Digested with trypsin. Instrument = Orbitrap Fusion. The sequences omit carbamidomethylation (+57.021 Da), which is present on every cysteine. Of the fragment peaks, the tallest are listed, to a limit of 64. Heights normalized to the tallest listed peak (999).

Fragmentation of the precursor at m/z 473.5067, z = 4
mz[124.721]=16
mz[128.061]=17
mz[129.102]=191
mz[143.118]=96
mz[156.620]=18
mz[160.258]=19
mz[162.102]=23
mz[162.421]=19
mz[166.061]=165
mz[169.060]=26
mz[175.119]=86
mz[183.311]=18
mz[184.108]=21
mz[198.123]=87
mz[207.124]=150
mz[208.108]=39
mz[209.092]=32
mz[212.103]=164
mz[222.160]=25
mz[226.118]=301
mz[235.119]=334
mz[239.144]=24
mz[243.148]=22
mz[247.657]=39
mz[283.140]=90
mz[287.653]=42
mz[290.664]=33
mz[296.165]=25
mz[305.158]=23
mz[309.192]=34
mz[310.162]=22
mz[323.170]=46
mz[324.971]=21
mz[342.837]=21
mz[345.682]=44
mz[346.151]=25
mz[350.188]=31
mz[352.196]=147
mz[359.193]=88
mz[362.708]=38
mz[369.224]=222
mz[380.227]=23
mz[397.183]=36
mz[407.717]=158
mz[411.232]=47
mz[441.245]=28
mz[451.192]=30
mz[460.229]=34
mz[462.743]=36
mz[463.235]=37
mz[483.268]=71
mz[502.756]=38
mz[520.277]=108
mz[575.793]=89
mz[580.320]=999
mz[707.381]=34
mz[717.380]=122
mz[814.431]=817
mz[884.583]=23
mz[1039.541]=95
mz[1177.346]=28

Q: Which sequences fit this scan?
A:
#1 KKPNANAQPQPHPNPPR: high, 99%

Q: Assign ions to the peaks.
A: 580.320 y(5), 814.431 y(7), 235.119 int. PH, 226.118 int. QP, 369.224 y(3), 129.102 b(2)^2, 212.103 int. PN, 407.717 y(7)^2, 207.124 int. PH-28, 352.196 y(3)-17, 717.380 y(6), 520.277 y(9)^2, 1039.541 y(9), 283.140 int. PNA, 575.793 y(10)-17^2, 359.193 y(6)^2, 198.123 int. QP-28, 175.119 y(1), 483.268 y(4), 411.232 int. KPNA, 323.170 int. PQP, 362.708 b(7)^2, 463.235 y(8)-17^2, 397.183 int. PNAN, 707.381 b(7)-17, 460.229 int. PQPH, 290.664 y(5)^2, 184.108 int. PN-28

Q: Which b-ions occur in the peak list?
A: b2 and b7.

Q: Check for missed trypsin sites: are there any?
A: 1, after K1.

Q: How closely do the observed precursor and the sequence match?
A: Taking 473.5066 as the calculated m/z, the error equals +0.2 ppm.